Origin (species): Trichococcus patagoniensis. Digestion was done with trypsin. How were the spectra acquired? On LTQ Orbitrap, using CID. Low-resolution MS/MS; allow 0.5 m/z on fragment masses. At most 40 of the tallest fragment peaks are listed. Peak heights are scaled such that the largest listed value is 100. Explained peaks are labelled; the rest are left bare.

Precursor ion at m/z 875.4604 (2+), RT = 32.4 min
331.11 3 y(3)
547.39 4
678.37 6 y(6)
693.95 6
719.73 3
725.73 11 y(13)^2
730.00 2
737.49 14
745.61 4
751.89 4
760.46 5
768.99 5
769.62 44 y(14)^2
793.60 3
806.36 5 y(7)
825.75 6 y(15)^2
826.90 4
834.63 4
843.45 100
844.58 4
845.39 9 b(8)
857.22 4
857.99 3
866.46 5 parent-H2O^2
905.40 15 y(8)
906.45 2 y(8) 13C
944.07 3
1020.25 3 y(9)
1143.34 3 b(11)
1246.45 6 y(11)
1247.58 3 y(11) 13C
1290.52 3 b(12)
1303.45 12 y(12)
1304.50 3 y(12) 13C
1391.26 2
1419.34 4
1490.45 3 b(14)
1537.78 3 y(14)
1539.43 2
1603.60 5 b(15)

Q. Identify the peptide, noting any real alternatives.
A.
  VLSM(ox)GPEDVKAFEALK, 99%